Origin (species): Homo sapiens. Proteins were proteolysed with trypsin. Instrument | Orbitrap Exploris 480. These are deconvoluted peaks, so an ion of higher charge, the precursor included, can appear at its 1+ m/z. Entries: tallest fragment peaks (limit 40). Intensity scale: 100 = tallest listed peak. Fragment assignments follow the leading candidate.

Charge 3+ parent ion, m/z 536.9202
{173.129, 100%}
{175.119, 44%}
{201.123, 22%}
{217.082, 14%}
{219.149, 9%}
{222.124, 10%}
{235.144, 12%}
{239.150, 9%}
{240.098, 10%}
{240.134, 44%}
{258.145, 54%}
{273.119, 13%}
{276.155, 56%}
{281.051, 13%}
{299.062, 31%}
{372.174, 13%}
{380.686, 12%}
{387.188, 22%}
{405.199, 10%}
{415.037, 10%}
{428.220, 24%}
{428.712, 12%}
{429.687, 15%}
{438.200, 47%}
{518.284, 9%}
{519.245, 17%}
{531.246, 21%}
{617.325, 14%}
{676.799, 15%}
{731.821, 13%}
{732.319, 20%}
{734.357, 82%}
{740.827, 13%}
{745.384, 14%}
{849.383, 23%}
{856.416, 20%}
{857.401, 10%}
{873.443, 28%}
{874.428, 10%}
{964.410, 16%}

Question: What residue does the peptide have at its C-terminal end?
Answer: That is lysine (K).

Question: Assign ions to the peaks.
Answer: 276.155 is y2, 405.199 is y3, 518.284 is y4, 734.357 is y6, 849.383 is y7, 964.410 is y8, 676.799 is y11 2+, 740.827 is y12 2+, 380.686 is b6 2+, 438.200 is b7 2+, 731.821 is b12 2+, 258.145 is y2-H2O, 387.188 is y3-H2O, 732.319 is y12-NH3 2+, 239.150 is b2-H2O, 240.134 is b2-NH3, 372.174 is b6-NH3 2+, 429.687 is b7-NH3 2+, 531.246 is p-NH3 3+, 217.082 is internal SE

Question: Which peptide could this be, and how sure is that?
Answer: KQMEKDN[Deamidated]SELEEK
Est. probability: 99%

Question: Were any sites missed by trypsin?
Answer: The chain stayed uncut after K1 and K5, which makes 2.